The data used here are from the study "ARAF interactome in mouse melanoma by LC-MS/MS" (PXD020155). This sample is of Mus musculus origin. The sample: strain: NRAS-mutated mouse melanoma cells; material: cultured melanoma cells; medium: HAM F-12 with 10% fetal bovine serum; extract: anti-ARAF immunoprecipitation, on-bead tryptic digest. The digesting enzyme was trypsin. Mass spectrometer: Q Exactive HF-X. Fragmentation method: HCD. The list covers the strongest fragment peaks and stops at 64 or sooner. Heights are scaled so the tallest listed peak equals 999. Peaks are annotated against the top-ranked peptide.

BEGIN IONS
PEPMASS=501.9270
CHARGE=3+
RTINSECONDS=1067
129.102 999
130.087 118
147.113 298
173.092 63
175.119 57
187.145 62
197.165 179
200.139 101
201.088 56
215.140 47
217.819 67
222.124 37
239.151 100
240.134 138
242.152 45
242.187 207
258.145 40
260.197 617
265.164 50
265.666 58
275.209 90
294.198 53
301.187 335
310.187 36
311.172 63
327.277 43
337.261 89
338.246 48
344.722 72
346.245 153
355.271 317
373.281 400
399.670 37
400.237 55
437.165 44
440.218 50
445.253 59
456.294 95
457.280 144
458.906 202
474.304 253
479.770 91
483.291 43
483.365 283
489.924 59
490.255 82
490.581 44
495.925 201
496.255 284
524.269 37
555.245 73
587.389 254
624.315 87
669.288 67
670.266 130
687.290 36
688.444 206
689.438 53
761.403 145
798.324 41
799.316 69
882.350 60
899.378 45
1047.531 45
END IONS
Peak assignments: 147.113 (y1+), 275.209 (y2+), 346.245 (y3+), 474.304 (y4+), 587.389 (y5+), 294.198 (y5++), 688.444 (y6+), 344.722 (y6++), 1047.531 (y9+), 524.269 (y9++), 624.315 (y11++), 687.290 (b6+), 129.102 (y1-H2O+), 130.087 (y1-NH3+), 456.294 (y4-H2O+), 457.280 (y4-NH3+), 400.237 (y7-H2O++), 239.151 (b2-H2O+), 240.134 (b2-NH3+), 310.187 (b3-H2O+), 311.172 (b3-NH3+), 440.218 (b4-NH3+), 555.245 (b5-NH3+), 669.288 (b6-H2O+), 670.266 (b6-NH3+), 798.324 (b7-H2O+), 799.316 (b7-NH3+), 399.670 (b7-H2O++), 899.378 (b8-H2O+), 495.925 (precursor-H2O+++), 496.255 (precursor-NH3+++)
Potential peptides: {"QKAEDDETLQAKK": "99%"}
Mods: none
Chemical formula: C62H106N18O25
Error: +1.0 ppm
Backbone bonds with an ion: 9 of 12
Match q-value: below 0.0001
Source protein: Treacle protein (Tcof1, O08784)
Species: Mus musculus
Residues whose order the peaks leave open: Q1-K2, A3-E4